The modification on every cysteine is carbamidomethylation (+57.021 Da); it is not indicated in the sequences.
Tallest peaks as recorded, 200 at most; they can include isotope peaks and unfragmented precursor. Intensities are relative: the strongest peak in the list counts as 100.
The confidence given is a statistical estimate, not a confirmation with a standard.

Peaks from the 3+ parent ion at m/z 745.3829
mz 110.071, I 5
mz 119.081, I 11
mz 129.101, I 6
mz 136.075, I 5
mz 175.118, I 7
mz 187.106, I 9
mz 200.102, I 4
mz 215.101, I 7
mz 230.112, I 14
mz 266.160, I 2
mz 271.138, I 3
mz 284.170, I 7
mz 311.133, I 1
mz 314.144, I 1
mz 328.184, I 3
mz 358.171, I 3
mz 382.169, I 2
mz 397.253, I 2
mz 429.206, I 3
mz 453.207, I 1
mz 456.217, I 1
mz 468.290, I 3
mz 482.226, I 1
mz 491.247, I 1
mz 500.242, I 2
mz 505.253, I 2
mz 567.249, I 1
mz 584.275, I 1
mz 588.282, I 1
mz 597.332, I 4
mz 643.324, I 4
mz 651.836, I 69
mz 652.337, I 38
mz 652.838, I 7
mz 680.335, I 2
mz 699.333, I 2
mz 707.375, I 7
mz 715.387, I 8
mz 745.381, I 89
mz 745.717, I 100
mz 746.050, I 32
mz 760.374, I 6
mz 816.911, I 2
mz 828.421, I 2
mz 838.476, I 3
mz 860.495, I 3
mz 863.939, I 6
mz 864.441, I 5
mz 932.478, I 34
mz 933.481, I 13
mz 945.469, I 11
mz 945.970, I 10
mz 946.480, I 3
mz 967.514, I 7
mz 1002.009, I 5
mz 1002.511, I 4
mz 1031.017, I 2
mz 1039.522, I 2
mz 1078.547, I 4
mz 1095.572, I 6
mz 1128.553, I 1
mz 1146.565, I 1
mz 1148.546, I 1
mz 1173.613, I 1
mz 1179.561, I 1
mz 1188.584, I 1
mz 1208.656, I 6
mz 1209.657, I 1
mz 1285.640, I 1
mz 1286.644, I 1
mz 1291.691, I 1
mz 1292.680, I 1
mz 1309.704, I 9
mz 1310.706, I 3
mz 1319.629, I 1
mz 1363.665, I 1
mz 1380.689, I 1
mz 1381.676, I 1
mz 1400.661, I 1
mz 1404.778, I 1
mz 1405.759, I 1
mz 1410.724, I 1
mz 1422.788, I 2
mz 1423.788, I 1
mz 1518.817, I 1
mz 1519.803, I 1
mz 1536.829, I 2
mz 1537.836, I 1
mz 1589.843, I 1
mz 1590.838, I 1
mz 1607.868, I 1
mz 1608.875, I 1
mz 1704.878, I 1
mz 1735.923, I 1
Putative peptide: DVIYAVRDPYGNRPLCIGR [firm, 99%]
Theoretical neutral mass: 2233.1426 Da
Error: -7.0 ppm
Intensity explained: 76%
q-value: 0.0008
Protein: Amidophosphoribosyltransferase (PPAT, Q06203)
Taxon: Homo sapiens
Peaks accounted for: 136.075 imm. Y, 175.118 y1, 187.106 a2, 215.101 b2, 328.184 b3, 491.247 b4, 505.253 y4, 588.282 b10-NH3^2+, 643.324 y11-NH3^2+, 651.836 y11^2+, 652.337 y11^2+ M+1, 652.838 y11^2+ M+2, 715.387 y6, 745.381 prec^3+, 745.717 prec^3+ M+1, 746.050 prec^3+ M+2, 760.374 b13^2+, 828.421 y14-NH3^2+, 863.939 y15-NH3^2+, 864.441 y15-NH3^2+ M+1, 932.478 b8, 933.481 b8 M+1, 945.469 b16^2+, 945.970 b16^2+ M+1, 946.480 b16^2+ M+2, 1002.009 b17^2+, 1002.511 b17^2+ M+1, 1188.584 y10-NH3, 1285.640 y11-NH3, 1286.644 y11-NH3 M+1, 1363.665 b12, 1400.661 y12-NH3

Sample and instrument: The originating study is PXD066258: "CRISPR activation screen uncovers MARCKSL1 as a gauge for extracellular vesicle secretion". Organism: Homo sapiens. The enzyme used for digestion was trypsin. How were the ions fragmented? By HCD.